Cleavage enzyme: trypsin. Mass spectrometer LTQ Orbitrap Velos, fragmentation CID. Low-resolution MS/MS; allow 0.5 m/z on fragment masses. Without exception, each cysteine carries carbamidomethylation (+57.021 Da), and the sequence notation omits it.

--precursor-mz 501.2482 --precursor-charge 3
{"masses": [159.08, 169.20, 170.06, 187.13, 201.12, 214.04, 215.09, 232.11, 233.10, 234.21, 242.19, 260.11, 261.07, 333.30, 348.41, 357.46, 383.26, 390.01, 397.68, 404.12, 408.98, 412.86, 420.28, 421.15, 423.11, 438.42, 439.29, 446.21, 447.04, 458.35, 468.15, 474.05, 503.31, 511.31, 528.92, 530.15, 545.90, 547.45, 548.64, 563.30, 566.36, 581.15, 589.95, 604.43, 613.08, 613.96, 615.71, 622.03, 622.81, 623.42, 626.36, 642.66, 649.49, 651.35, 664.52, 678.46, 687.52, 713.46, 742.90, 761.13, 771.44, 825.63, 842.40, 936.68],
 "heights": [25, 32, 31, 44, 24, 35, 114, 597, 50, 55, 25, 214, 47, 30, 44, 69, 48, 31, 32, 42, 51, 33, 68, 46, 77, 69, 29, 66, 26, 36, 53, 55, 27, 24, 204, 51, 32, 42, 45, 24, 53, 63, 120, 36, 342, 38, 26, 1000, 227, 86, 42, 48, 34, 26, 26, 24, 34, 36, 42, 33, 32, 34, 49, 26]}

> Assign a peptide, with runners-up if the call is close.
CVWTIEM(ox)KPGHK
ID confidence: very strong, 99%

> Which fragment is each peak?
W immonium = 159.08; a(2) = 232.11; b(2) = 260.11; y(4)-H2O = 420.28; b(3) = 446.21; b(3) iso1 = 447.04; y(9) 2+ = 528.92; y(5) = 566.36; y(10)-H2O 2+ = 613.08; y(10) 2+ = 622.03; y(6) = 713.46; y(7) = 842.40

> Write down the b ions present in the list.
b2 and b3.

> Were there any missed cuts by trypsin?
Count: 0.

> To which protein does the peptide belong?
Seminal plasma sperm motility inhibitor (SPMI, Q28920), residues 51 to 62; it is shared, with other genes numbering 13.

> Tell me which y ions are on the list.
y5, y6, y7, y9 and y10.